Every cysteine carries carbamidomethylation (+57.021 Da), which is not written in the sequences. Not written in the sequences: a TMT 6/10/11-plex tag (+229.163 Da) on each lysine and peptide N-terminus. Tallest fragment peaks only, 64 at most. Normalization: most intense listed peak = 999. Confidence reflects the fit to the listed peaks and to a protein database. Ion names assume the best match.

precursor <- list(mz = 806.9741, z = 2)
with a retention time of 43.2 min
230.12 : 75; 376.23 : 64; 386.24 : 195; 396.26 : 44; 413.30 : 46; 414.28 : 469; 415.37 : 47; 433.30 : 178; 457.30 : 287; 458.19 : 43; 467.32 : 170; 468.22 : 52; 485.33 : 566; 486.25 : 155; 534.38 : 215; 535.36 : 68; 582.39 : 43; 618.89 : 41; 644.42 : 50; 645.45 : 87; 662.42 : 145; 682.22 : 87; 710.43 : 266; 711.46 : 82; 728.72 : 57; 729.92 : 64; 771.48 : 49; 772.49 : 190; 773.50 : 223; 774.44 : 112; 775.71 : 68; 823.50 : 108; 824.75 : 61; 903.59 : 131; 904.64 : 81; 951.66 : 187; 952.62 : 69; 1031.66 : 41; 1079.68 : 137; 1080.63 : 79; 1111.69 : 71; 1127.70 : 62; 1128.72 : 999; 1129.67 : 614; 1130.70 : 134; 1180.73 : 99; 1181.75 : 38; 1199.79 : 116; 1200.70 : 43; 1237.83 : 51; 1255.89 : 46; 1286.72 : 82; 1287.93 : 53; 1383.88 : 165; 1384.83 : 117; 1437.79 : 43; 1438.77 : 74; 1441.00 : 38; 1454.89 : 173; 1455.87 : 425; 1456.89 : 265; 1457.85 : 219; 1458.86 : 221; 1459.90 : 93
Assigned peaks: [(376.23, "y1 +K"), (433.30, "y2 +G"), (534.38, "y3 +T"), (662.42, "y4 +Q"), (903.59, "y6 +IQ"), (1031.66, "y7 +Q"), (1128.72, "y8 +P"), (1199.79, "y9 +A"), (1286.72, "y10 +S"), (414.28, "b2 +PS"), (485.33, "b3 +A"), (582.39, "b4 +P"), (710.43, "b5 +Q"), (823.50, "b6 +I"), (951.66, "b7 +Q"), (1079.68, "b8 +Q"), (1180.73, "b9 +T"), (1237.83, "b10 +G"), (644.42, "y4-H2O"), (645.45, "y4-NH3"), (772.49, "y5-H2O"), (773.50, "y5-NH3"), (1111.69, "y8-NH3"), (396.26, "b2-H2O"), (467.32, "b3-H2O"), (386.24, "a2"), (457.30, "a3"), (468.22, "b3-H2O isotope"), (486.25, "b3 isotope"), (535.36, "y3 isotope"), (711.46, "b5 isotope"), (774.44, "y5-NH3 isotope"), (904.64, "y6 isotope"), (952.62, "b7 isotope"), (1080.63, "b8 isotope"), (1129.67, "y8 isotope"), (1200.70, "y9 isotope")]
ID: PSAPQIQQTGK
Assignment confidence: 99%
Theoretical neutral mass: 1611.9350 Da
Bond coverage: 10 of 10
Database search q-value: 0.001
From protein: Probable threonine--tRNA ligase, cytoplasmic (PCAL00307_LOCUS15775, A0A7S4EAD1)
Observed mass: 1611.934 Da
Residues whose order the peaks leave open: none

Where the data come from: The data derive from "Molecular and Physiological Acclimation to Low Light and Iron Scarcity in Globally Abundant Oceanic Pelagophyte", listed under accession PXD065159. The sample material stems from Pelagomonas calceolata. enzyme=trypsin. Tandem mass spectra were obtained on LTQ Orbitrap Velos by means of CID fragmentation. Fragments were measured at unit resolution, so match them within 0.5 m/z.